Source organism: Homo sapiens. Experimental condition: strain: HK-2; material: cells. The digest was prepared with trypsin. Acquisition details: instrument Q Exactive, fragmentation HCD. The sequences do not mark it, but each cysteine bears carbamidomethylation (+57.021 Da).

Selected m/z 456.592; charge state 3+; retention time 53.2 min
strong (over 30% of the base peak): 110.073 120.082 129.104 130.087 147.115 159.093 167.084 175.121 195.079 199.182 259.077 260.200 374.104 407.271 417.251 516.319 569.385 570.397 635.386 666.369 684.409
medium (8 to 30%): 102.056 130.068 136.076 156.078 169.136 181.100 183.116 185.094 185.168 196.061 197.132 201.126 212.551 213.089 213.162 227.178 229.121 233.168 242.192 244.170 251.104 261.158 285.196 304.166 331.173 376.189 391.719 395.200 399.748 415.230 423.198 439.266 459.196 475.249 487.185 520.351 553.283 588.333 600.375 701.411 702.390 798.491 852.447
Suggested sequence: SPRPDLWVLER (secure, 99%)
Chemical formula: C62H98N18O17
Monoisotopic mass: 1366.7357 Da
Matched intensity: 18%
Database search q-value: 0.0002
Neutral mass: 1366.754 Da
Peptide ends: one end was not made by the enzyme
Interpreted peaks: b2-H2O+ (167.084) | imm. W (159.093) | y4+ (516.319) | y3+ (417.251) | b6+ (666.369) | y1+ (175.121) | b5+ (553.283) | b2+ (185.094) | imm. E (102.056) | b7+ (852.447) | y5+ (702.390) | y2+ (304.166)